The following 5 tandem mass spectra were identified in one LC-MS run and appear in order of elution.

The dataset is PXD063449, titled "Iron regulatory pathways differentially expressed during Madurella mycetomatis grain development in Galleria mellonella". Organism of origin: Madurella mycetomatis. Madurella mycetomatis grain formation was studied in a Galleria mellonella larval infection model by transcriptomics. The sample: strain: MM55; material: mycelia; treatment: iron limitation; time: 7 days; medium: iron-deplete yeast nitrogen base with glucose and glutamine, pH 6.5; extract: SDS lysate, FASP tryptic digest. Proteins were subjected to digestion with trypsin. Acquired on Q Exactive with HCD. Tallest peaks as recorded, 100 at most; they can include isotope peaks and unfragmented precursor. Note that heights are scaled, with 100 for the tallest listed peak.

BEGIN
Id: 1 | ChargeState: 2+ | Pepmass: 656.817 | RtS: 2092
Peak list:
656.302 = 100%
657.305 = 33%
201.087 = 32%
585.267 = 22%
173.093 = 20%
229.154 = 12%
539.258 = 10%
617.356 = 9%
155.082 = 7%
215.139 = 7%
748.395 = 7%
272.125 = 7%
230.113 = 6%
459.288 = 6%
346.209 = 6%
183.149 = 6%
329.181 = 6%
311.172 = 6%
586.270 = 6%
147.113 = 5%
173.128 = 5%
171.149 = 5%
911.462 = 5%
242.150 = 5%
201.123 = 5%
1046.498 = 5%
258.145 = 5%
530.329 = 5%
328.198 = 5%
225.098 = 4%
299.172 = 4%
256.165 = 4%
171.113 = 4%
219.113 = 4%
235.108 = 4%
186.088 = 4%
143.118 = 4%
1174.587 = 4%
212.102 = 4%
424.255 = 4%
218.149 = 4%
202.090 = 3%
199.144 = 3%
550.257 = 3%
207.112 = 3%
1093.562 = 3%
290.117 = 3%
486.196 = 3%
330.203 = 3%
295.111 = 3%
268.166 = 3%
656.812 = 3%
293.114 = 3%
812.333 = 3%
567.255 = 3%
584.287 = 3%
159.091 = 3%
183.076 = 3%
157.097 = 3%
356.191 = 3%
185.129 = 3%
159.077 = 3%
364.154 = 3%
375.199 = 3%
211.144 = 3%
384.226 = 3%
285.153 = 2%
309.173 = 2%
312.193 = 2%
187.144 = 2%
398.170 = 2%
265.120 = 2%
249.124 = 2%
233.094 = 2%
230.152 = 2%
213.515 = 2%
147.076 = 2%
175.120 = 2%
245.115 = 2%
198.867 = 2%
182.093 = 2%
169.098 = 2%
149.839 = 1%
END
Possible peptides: {"AEAEYMSALQAK with an M+1 precursor": "confident"}
Matched intensity: 26%; Organism: Madurella mycetomatis
Ions assigned:
147.113,y1 +K
218.149,y2 +A
346.209,y3 +Q
459.288,y4 +L
530.329,y5 +A
617.356,y6 +S
748.395,y7 +M
911.462,y8 +Y
201.087,b2 +AE
272.125,b3 +A
201.123,y2-NH3
328.198,y3-H2O
329.181,y3-NH3
183.076,b2-H2O
173.093,a2
290.117,internal MSA
384.226,internal ALQA
202.090,b2 13C

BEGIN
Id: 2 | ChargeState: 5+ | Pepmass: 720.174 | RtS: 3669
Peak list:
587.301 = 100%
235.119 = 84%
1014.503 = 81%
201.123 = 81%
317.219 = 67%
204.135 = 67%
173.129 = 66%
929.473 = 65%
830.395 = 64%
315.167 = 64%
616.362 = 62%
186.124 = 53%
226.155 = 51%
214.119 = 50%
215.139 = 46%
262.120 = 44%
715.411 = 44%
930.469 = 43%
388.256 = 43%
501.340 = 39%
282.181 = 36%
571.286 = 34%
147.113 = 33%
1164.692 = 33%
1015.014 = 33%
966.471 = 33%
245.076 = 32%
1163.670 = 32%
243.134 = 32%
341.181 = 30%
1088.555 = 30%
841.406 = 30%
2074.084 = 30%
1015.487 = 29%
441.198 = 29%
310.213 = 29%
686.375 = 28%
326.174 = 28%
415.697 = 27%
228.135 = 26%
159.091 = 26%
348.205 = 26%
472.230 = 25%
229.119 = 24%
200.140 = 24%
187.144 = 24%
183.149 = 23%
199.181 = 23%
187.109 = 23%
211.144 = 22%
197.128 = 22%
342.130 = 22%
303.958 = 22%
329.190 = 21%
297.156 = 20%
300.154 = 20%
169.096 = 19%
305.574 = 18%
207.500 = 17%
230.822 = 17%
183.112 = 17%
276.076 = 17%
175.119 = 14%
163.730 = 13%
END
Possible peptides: {"LEKENTDVLITVNVPHIKGEYDEDEVDLALGK with an M+1 precursor": "fairly confident"}
Matched intensity: 39%; Organism: Madurella mycetomatis
Ions assigned:
147.113,y1 +K
204.135,y2 +G
317.219,y3 +L
388.256,y4 +A
501.340,y5 +L
616.362,y6 +D
1088.555,y10
1014.503,y18++
243.134,b2 +LE
830.395,b7
415.697,b7++
929.473,b8 +V
186.124,y2-H2O
187.109,y2-NH3
215.139,a2
297.156,internal TVN-H2O
300.154,internal DLA
315.167,internal TVN
348.205,internal PHI
930.469,b8 13C

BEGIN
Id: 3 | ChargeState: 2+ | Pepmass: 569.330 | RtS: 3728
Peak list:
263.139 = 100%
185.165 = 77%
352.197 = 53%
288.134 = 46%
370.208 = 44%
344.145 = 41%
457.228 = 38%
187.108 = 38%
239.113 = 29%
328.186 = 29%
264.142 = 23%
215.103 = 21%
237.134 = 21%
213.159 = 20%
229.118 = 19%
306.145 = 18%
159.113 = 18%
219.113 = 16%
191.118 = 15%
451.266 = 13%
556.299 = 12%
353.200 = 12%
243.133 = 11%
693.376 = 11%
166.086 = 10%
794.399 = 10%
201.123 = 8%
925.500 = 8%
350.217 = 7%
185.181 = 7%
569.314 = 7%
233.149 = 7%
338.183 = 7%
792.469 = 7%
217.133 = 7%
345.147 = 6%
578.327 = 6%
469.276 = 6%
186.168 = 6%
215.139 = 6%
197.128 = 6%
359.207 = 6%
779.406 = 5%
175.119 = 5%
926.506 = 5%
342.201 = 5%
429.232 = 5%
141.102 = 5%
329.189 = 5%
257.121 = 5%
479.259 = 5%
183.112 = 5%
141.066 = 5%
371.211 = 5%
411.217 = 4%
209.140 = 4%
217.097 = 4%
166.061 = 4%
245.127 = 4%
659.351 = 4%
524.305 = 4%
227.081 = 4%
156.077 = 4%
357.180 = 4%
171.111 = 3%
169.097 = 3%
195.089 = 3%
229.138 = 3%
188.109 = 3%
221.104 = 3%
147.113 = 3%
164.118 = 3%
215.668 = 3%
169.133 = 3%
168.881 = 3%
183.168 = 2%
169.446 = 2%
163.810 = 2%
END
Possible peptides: {"VLDVELVHTL": "confident"}
Matched intensity: 42%; Organism: Madurella mycetomatis
Ions assigned:
233.149,y2 +TL
370.208,y3 +H
469.276,y4 +V
925.500,y8
213.159,b2 +VL
328.186,b3 +D
556.299,b5 +VE
215.139,y2-H2O
352.197,y3-H2O
451.266,y4-H2O
185.165,a2
338.183,internal VHT
342.201,internal VEL
344.145,internal DVE
350.217,internal LVH
457.228,internal LDVE
479.259,internal ELVH
186.168,a2 13C
329.189,b3 13C
345.147,internal DVE 13C
353.200,y3-H2O 13C
371.211,y3 13C
926.506,y8 13C

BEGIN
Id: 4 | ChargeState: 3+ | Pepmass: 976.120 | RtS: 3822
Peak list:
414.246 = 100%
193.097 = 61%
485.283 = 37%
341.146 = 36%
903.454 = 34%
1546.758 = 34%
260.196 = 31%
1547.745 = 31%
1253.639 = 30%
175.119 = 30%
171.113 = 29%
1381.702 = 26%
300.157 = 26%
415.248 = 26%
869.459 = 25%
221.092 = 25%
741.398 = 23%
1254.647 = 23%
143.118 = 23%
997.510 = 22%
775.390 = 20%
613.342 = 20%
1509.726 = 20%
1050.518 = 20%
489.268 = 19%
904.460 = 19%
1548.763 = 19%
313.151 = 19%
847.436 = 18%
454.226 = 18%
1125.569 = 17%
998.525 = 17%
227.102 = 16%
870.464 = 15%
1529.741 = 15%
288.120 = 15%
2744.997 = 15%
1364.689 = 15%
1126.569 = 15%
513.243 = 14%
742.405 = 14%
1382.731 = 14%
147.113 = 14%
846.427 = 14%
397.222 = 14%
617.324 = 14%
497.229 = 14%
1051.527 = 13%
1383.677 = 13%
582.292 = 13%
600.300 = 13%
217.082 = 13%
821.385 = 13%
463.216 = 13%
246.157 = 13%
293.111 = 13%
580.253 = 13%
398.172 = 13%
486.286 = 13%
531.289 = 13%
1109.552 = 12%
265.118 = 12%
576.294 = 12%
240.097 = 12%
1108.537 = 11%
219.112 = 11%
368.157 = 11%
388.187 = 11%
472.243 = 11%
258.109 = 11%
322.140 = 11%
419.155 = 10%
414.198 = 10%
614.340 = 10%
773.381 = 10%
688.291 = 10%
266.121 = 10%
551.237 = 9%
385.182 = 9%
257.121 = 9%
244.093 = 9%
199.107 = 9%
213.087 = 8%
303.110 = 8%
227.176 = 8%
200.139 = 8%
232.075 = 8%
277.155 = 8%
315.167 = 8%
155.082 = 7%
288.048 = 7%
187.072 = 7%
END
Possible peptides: {"GYTDAALTAC[Carbamidomethyl]AFHPDGNLFGAGTQGGDIK with an M+1 precursor": "fairly confident"}
Matched intensity: 28%; Organism: Madurella mycetomatis
Ions assigned:
147.113,y1 +K
260.196,y2 +I
489.268,y5 +GGD
617.324,y6 +Q
775.390,y8 +GT
846.427,y9 +A
903.454,y10 +G
1050.518,y11 +F
1546.758,y16
221.092,b2 +GY
322.140,b3 +T
472.243,y5-NH3
600.300,y6-NH3
300.157,y6-H2O++
419.155,b4-H2O
193.097,a2
258.109,internal DAA
288.120,internal TDA
303.110,internal AC[Carbamidomethyl]A
847.436,y9 13C
904.460,y10 13C
1051.527,y11 13C

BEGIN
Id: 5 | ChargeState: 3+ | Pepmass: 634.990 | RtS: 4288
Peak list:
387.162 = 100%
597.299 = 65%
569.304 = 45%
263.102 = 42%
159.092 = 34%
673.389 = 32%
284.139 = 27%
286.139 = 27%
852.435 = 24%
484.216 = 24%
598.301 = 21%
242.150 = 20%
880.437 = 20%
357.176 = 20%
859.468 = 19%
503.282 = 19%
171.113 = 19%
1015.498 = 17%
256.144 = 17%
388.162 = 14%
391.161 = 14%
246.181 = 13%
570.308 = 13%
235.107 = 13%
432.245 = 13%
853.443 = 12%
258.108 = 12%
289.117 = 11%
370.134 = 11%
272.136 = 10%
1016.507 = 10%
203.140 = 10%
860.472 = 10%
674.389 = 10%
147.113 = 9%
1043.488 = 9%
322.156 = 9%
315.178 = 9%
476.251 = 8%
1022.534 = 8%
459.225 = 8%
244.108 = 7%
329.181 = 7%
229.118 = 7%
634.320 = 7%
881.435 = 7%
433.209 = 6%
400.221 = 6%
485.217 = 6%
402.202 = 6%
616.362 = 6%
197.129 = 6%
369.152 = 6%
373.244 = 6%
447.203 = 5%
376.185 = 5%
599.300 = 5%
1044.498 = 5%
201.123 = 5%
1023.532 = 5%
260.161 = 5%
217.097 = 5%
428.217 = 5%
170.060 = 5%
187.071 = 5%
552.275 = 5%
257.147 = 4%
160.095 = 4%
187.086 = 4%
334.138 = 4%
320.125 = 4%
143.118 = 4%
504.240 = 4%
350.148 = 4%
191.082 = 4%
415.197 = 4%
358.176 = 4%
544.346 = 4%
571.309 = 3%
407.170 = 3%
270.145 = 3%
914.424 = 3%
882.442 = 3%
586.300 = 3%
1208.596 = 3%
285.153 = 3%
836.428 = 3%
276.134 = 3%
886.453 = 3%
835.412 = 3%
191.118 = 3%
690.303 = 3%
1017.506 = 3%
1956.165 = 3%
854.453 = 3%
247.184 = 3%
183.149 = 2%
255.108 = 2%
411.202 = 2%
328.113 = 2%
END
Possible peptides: {"RDDPIPWYWGIAGEVK with an M+1 precursor": "confident"}
Matched intensity: 76%; Organism: Madurella mycetomatis
Ions assigned:
147.113,y1 +K
246.181,y2 +V
432.245,y4 +GE
503.282,y5 +A
616.362,y6 +I
673.389,y7 +G
859.468,y8 +W
1022.534,y9 +Y
272.136,b2 +RD
387.162,b3 +D
484.216,b4 +P
597.299,b5 +I
880.437,b7 +PW
1043.488,b8 +Y
255.108,b2-NH3
369.152,b3-H2O
370.134,b3-NH3
569.304,a5
852.435,a7
1015.498,a8
143.118,internal GI-CO
171.113,internal GI
187.071,internal GE
201.123,internal EV-CO
229.118,internal EV
242.150,internal GIA
244.108,internal WG
256.144,internal PW-CO
258.108,internal AGE
284.139,internal PW
286.139,internal GEV
322.156,internal WY-CO
328.113,internal DDP
350.148,internal WY
357.176,internal AGEV
407.170,internal YWG
447.203,internal PWY
690.303,internal PWYWG
159.092,W immonium
160.095,W immonium 13C
247.184,y2 13C
257.147,internal PW-CO 13C
388.162,b3 13C
485.217,b4 13C
570.308,a5 13C
571.309,a5 13C2
598.301,b5 13C
599.300,b5 13C2
674.389,y7 13C
853.443,a7 13C
854.453,a7 13C2
860.472,y8 13C
881.435,b7 13C
882.442,b7 13C2
1016.507,a8 13C
1017.506,a8 13C2
1023.532,y9 13C
1044.498,b8 13C